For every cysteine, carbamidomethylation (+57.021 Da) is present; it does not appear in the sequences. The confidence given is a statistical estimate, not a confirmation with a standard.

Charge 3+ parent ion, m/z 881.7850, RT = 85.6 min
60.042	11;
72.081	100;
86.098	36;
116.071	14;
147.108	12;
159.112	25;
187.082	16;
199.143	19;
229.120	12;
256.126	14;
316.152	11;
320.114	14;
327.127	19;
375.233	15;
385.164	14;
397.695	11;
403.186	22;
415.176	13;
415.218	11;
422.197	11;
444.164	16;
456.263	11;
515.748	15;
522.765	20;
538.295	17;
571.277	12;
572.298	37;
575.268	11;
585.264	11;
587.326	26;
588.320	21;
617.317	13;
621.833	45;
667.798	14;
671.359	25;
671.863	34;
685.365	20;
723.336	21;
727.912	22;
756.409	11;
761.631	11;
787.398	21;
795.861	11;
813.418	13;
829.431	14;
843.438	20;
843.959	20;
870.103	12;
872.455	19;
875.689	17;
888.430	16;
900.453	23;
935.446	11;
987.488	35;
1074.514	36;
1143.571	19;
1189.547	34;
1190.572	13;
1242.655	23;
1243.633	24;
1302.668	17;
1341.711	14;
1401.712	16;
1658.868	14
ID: SVMLRPGSSDLVVLDSSGSAFYTVR
Chance of being right: 99%
Explained intensity: 57% | Cleavages seen: 14 of 24 | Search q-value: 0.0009 | Precursor neutral mass: 2642.333 Da | Cleavage: one end was not made by the enzyme
Matched peaks:
  72.081 V immonium
  86.098 L/I immonium
  159.112 a2+
  199.143 internal VV
  229.120 internal DL
  316.152 internal SDL
  375.233 y3+
  415.218 internal SDLV
  515.748 b10++
  538.295 y4+
  572.298 b11++
  587.326 b5+
  621.833 b12++
  671.359 b13++
  671.863 b13++ isotope
  685.365 y5+
  727.912 b14++
  756.409 y6+
  843.438 y7+
  872.455 b17++
  900.453 y8+
  987.488 y9+
  1074.514 y10+
  1143.571 b11+
  1189.547 y11+
  1242.655 b12+
  1341.711 b13+
  1401.712 y13+

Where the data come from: Origin (species): Morus alba. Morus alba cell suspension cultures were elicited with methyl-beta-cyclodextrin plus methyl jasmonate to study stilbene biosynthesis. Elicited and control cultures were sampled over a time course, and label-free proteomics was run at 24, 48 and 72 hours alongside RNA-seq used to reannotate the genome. Experimental condition: material: suspension culture cells; extract: total protein, phenol extraction, tryptic digest. Proteolysis: trypsin. Fragment spectra were generated by CID and measured on 6550 iFunnel Q-TOF LC/MS.